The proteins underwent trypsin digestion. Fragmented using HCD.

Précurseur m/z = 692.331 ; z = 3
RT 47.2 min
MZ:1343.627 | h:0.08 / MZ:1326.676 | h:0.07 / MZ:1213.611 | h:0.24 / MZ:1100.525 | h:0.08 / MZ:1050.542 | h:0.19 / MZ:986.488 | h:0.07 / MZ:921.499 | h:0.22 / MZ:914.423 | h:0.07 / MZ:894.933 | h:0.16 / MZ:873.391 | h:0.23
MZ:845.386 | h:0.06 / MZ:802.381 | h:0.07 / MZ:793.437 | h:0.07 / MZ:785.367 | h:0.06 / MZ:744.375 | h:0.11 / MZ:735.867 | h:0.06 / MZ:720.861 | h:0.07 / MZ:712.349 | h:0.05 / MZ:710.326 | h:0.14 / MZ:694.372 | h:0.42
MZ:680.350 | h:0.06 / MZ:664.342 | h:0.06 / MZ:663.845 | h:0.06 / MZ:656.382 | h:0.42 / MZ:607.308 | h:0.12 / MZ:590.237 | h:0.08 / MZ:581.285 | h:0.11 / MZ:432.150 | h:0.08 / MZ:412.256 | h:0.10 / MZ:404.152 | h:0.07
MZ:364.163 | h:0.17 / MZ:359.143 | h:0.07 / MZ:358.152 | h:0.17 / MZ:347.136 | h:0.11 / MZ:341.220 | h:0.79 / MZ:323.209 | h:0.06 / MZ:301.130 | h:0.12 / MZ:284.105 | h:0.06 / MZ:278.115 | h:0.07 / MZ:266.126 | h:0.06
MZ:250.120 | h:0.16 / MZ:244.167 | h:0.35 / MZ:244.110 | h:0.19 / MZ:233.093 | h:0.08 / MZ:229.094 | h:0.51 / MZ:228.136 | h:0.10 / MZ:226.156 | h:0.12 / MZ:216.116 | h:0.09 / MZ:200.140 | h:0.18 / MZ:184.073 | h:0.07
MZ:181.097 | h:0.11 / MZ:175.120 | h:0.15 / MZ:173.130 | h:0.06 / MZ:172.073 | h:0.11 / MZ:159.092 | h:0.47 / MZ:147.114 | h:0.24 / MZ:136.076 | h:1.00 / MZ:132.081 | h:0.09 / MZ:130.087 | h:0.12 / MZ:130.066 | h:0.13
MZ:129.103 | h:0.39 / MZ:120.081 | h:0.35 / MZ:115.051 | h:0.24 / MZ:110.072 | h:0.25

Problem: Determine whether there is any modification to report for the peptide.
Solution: Modifications to report: none.

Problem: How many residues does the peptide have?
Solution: Length: 19 residues.

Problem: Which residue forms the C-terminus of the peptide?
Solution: K, that is, lysine.

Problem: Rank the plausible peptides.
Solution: GGNYGWNLYEGAHPFAPPK, probability 99%

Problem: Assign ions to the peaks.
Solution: 147.114 -> y1 | 244.167 -> y2 | 341.220 -> y3 | 412.256 -> y4 | 656.382 -> y6 | 793.437 -> y7 | 921.499 -> y9 | 1050.542 -> y10 | 1213.611 -> y11 | 607.308 -> y11^2 | 1326.676 -> y12 | 663.845 -> y12^2 | 720.861 -> y13^2 | 115.051 -> b2 | 229.094 -> b3 | 129.103 -> y1-H2O | 130.087 -> y1-NH3 | 226.156 -> y2-H2O | 323.209 -> y3-H2O | 712.349 -> y13-NH3^2 | 432.150 -> b5-NH3 | 172.073 -> internal GN | 200.140 -> internal NL-CO | 216.116 -> internal GW-CO | 228.136 -> internal NL | 244.110 -> internal GW | 250.120 -> internal NY-CO | 266.126 -> internal GAH | 278.115 -> internal NY | 301.130 -> internal WN | 358.152 -> internal GWN | 110.072 -> imm(H) | 120.081 -> imm(F) | 136.076 -> imm(Y) | 159.092 -> imm(W) | 664.342 -> y12^2 isotope